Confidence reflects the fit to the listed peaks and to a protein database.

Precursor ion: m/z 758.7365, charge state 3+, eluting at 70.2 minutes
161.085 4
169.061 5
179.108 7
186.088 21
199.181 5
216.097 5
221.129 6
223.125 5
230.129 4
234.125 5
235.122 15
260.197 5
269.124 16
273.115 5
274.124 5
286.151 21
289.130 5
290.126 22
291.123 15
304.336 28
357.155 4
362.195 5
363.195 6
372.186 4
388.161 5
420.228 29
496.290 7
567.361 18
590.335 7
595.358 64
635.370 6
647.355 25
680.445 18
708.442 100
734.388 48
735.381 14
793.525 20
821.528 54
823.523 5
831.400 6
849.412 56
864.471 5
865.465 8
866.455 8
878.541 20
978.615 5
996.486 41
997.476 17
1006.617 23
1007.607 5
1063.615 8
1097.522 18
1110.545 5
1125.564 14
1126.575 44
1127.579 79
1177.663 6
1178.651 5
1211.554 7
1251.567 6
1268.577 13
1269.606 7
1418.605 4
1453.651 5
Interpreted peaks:
y2 +LK	260.197
y3 +C[Carbamidomethyl]	420.228
y5 +GL	590.335
y6 +G	647.355
y7 +S	734.388
y8 +D	849.412
y9 +F	996.486
y10 +T	1097.522
y11 +N	1211.554
y12 +G	1268.577
y14 +GQ	1453.651
b2 +ER	286.151
b4 +PI	496.290
b5 +V	595.358
b6 +L	708.442
b7 +I	821.528
b8 +G	878.541
b9 +Q	1006.617
b10 +G	1063.615
b11 +N	1177.663
y8-18	831.400
y12-17	1251.567
b2-17	269.124
a5	567.361
a6	680.445
a7	793.525
a9	978.615
internal-GQ	186.088
internal-NT	216.097
internal-LC[Carbamidomethyl]	274.124
internal-GQGN	357.155
Putative peptide: ERPIVLIGQGNTFDSGGLC[Carbamidomethyl]LK
P(correct): 99%
Elemental formula: C99H164N28O31S | Monoisotopic mass: 2273.1838 Da | Explained intensity: 65% | Cleavages seen: 16 of 20 | Species: Anopheles gambiae | Neutral mass: 2273.188 Da | Order taken from the database: E1-R2, P3-I4, G17-L18, L20-K21

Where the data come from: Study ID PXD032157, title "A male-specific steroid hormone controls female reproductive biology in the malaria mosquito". Sample organism: Anopheles gambiae str. PEST. Atria dissected in ammonium bicarbonate, split into supernatant and pellet; RapiGest, DTT/iodoacetamide, trypsin digestion, MCX SPE; 180-min nanoLC-MS/MS DDA on C12 column, Q Exactive HF; two analytical replicates; NSAF quantification. Recorded for this sample: material: female atrium (lower reproductive tract); treatment: mated to unlabelled male; time: 24 hours post-mating; extract: pellet (insoluble fraction). The proteins underwent trypsin digestion. The measurements used Q Exactive HF as the mass spectrometer and HCD for fragmentation.